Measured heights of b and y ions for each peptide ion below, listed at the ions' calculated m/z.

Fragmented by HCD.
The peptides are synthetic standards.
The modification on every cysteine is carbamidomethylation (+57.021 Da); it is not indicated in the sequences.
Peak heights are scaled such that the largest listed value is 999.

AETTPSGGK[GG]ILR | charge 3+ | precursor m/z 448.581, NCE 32
(175.12 60) [y1]
(201.09 280) [b2]
(288.20 110) [y2]
(302.13 20) [b3]
(322.22 30) [y4^2]
(350.73 30) [y5^2]
(379.24 30) [y6^2]
(401.29 130) [y3]
(422.75 50) [y7^2]
(471.28 999) [y8^2]
(521.80 60) [y9^2]
(643.42 40) [y4]
(700.45 90) [y5]
(757.47 320) [y6]
(844.50 490) [y7]
(941.55 529) [y8]

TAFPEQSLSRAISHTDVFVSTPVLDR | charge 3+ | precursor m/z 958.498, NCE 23
(175.12 333) [y1]
(787.43 999) [y7]
(813.92 333) [b15^2]
(871.43 999) [b16^2]
(886.50 666) [y8]
(920.96 999) [b17^2]
(994.50 666) [b18^2]
(1033.57 666) [y9]
(1044.03 333) [b19^2]
(1247.66 333) [y11]
(1277.67 666) [y23^2]
(1348.71 333) [y12]

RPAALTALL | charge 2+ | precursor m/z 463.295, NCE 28
(132.10 190) [y1]
(245.19 140) [y2]
(305.69 30) [b6^2]
(341.21 70) [b7^2]
(396.24 20) [b4]
(397.75 30) [b8^2]
(509.32 40) [b5]
(610.37 130) [b6]
(681.40 999) [b7]
(794.49 360) [b8]

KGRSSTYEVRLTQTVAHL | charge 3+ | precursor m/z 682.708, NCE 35
(132.10 70) [y1]
(269.16 729) [y2]
(340.20 140) [y3]
(342.22 60) [b3]
(439.27 20) [y4]
(455.22 30) [b8^2]
(569.34 50) [y10^2]
(582.81 60) [b10^2]
(617.34 30) [b6]
(639.35 80) [b11^2]
(689.88 50) [b12^2]
(753.90 160) [b13^2]
(804.43 320) [b14^2]
(809.43 40) [y14^2]
(853.96 619) [b15^2]
(889.48 999) [b16^2]
(909.44 200) [b8]

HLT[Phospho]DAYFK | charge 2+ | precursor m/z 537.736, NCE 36
(147.11 569) [y1]
(251.15 999) [b2]
(294.18 559) [y2]
(432.16 30) [b3]
(457.24 140) [y3]
(528.28 170) [y4]
(547.19 280) [b4]
(618.23 430) [b5]
(643.31 90) [y5]
(781.29 120) [b6]

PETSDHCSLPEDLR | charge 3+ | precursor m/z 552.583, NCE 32
(175.12 60) [y1]
(227.10 220) [b2]
(288.20 809) [y2]
(315.17 210) [y5^2]
(328.15 40) [b3]
(334.14 90) [b6^2]
(403.23 60) [y3]
(414.15 150) [b7^2]
(457.67 260) [b8^2]
(514.21 10) [b9^2]
(530.21 90) [b5]
(532.27 60) [y4]
(563.77 90) [y9^2]
(629.33 999) [y5]
(664.80 50) [y11^2]
(667.27 90) [b6]
(684.77 10) [b12^2]
(715.32 250) [y12^2]
(742.41 130) [y6]
(779.84 160) [y13^2]
(827.30 10) [b7]
(829.44 300) [y7]
(914.33 80) [b8]
(989.47 180) [y8]
(1027.41 80) [b9]
(1253.51 10) [b11]

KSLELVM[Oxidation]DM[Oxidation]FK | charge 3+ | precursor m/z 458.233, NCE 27
(147.11 40) [y1]
(216.13 20) [b2]
(294.18 70) [y2]
(329.22 50) [b3]
(335.71 10) [b6^2]
(352.14 80) [y5^2]
(401.68 110) [y6^2]
(441.22 80) [y3]
(458.26 360) [b4]
(556.24 310) [y4]
(571.34 999) [b5]
(670.41 190) [b6]
(703.28 789) [y5]
(802.35 90) [y6]